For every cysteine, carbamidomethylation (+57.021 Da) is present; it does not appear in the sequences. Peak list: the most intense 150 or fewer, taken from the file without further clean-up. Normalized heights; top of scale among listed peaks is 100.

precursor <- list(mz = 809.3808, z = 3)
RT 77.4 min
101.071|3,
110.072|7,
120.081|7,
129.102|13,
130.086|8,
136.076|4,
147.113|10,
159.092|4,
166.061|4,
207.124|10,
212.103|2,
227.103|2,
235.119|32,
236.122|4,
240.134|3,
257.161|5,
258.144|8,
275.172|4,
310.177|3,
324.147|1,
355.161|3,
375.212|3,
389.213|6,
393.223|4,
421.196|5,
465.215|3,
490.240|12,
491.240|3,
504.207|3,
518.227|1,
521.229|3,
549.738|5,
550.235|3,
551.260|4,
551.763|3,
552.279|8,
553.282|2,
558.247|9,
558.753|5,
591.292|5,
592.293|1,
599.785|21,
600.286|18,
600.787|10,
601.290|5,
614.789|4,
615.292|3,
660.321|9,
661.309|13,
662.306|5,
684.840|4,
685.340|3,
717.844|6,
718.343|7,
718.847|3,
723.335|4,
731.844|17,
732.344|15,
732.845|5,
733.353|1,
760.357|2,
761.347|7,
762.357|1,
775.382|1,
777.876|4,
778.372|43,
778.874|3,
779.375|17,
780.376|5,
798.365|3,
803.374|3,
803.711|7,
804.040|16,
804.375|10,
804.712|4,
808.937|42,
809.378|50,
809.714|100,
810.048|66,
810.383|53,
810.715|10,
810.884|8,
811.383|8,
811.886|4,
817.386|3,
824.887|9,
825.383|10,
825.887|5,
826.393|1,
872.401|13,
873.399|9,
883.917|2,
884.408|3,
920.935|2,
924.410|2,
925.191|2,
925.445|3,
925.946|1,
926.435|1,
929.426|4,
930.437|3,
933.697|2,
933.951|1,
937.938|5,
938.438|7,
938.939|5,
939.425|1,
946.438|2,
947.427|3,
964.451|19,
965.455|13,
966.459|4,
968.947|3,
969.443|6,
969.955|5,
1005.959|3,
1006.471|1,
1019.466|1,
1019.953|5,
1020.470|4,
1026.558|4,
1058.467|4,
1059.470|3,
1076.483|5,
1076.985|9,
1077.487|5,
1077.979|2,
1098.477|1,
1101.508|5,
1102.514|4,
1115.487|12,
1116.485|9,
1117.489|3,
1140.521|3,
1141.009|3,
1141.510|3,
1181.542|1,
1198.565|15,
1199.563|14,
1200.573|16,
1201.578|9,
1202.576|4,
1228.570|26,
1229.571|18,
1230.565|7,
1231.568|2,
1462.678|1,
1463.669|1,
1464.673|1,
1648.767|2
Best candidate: FARNGNPN[+0.9840]GEGLPHWPEYNQK (tentative, 60%); alternatively FARN[+0.9840]GNPNGEGLPHWPEYNQK (tentative, 40%)
Precursor neutral mass: 2425.121 Da
Explained peaks for the leading candidate: 101.071 -> imm. Q, 110.072 -> imm. H, 120.081 -> imm. F, 129.102 -> y1-H2O+, 130.086 -> y1-NH3+, 136.076 -> imm. Y, 147.113 -> y1+, 159.092 -> imm. W, 207.124 -> internal-PH-CO, 212.103 -> internal-NP, 227.103 -> internal-PE, 235.119 -> internal-PH, 236.122 -> internal-PH M+1, 257.161 -> y2-H2O+, 258.144 -> y2-NH3+, 275.172 -> y2+, 324.147 -> internal-HW, 375.212 -> b3+, 389.213 -> y3+, 421.196 -> internal-PHW, 465.215 -> b9++, 504.207 -> internal-PEYN, 521.229 -> b10-NH3++, 549.738 -> b11-NH3++, 550.235 -> b11-NH3++ M+1, 551.260 -> y8++, 551.763 -> y8++ M+1, 552.279 -> y4+, 553.282 -> y4+ M+1, 558.247 -> b11++, 558.753 -> b11++ M+1, 599.785 -> y9++, 600.286 -> y9++ M+1, 600.787 -> y9++ M+2, 601.290 -> y9++ M+3, 614.789 -> b12++, 615.292 -> b12++ M+1, 660.321 -> b6+, 684.840 -> y11++, 685.340 -> y11++ M+1, 723.335 -> b14-NH3++, 731.844 -> b14++, 732.344 -> b14++ M+1, 732.845 -> b14++ M+2, 733.353 -> b14++ M+3, 760.357 -> y6-H2O+, 761.347 -> y6-NH3+, 762.357 -> y6-NH3+ M+1, 777.876 -> y13++, 778.372 -> y6+, 779.375 -> y6+ M+1, 780.376 -> y6+ M+2, 803.374 -> precursor-H2O+++, 803.711 -> precursor-NH3+++, 804.040 -> precursor-NH3+++ M+1, 804.375 -> precursor-NH3+++ M+2, 804.712 -> precursor-NH3+++ M+3, 809.378 -> precursor+++, 809.714 -> precursor+++ M+1, 810.048 -> precursor+++ M+2, 810.383 -> precursor+++ M+3, 824.887 -> b15++, 825.383 -> b15++ M+1, 825.887 -> b15++ M+2, 826.393 -> b15++ M+3, 872.401 -> b8+, 873.399 -> b8+ M+1, 883.917 -> y15++, 929.426 -> b9+, 930.437 -> b9+ M+1, 937.938 -> b17++, 938.438 -> b17++ M+1, 938.939 -> b17++ M+2, 946.438 -> y7-H2O+, 947.427 -> y7-NH3+, 964.451 -> y7+, 965.455 -> y7+ M+1, 966.459 -> y7+ M+2, 969.443 -> y17++, 1019.466 -> b18++, 1058.467 -> b10+, 1059.470 -> b10+ M+1, 1076.483 -> b19++, 1076.985 -> b19++ M+1, 1077.487 -> b19++ M+2, 1077.979 -> b19++ M+3, 1101.508 -> y8+, 1102.514 -> y8+ M+1, 1115.487 -> b11+, 1116.485 -> b11+ M+1, 1117.489 -> b11+ M+2, 1140.521 -> b20++, 1181.542 -> y9-NH3+, 1198.565 -> y9+, 1199.563 -> y9+ M+1, 1200.573 -> a12+, 1201.578 -> a12+ M+1, 1202.576 -> a12+ M+2, 1228.570 -> b12+, 1229.571 -> b12+ M+1, 1230.565 -> b12+ M+2, 1231.568 -> b12+ M+3, 1462.678 -> b14+, 1648.767 -> b15+

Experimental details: The specimen is from Homo sapiens. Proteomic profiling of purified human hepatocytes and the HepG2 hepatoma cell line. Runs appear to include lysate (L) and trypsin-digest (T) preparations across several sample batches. The sample: method: Q Exactive, LC-MS/MS. Note that fragmentation was by HCD.